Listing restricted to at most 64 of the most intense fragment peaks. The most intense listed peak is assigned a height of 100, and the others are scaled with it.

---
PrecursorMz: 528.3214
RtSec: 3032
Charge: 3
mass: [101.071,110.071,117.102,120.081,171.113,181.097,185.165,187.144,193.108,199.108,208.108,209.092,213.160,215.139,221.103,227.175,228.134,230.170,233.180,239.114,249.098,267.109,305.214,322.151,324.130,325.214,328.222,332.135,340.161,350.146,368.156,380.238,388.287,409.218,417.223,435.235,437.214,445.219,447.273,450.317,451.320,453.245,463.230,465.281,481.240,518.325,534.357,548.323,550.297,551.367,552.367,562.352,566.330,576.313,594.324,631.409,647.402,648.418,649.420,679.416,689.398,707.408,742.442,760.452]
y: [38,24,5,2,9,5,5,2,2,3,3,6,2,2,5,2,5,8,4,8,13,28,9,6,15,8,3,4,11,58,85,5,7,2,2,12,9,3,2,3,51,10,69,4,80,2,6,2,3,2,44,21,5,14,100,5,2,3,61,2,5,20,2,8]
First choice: [Acetyl]-SHTILLVQPTK[TMTpro]
ID confidence: 0.99
Modified residues: acetylation on the N-terminus and a TMTpro tag on K11
Chemical formula: C66[13C]7H124N16[15N]2O20
Monoisotopic mass: 1581.9415 Da
Precursor error: +0.6 ppm
Share of listed intensity explained: 86%
Backbone bonds with an ion: 8 of 10
Protein: Enhancer of rudimentary homolog (ERH, P84090)
Peak labels: y_1 451.320, y_2 552.367, y_3 649.420, y_3++ 325.214, b_2 267.109, b_3 368.156, b_4 481.240, b_5 594.324, b_6 707.408, y_2-H2O 534.357, y_3-H2O 631.409, y_4-NH3 760.452, y_4-H2O++ 380.238, b_2-H2O 249.098, b_3-H2O 350.146, b_4-H2O 463.230, b_5-H2O 576.313, b_6-H2O 689.398, a_2 239.114, a_3 340.161, a_4 453.245, a_5 566.330, a_6 679.416, int PT-CO 171.113, int PT-H2O 181.097, int LV-CO 185.165, int TI-CO 187.144, int PT 199.108, int LV 213.160, int TI 215.139, int IL 227.175, int VQ 228.134, int TIL 328.222, int HTIL 465.281, imm. Q 101.071, imm. H 110.071, cleaved tag 305.214

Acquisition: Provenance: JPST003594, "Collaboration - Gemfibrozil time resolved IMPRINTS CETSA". Taxonomy: Homo sapiens. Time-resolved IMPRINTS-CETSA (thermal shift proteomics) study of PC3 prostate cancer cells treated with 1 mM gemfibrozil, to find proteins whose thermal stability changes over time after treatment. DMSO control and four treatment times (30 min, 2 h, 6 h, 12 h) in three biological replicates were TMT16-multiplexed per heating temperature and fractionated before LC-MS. Conditions of this sample: strain: PC3; fraction: 12. The enzyme used for digestion was trypsin. The peptide ions were fragmented by HCD; the mass spectrometer was Q Exactive.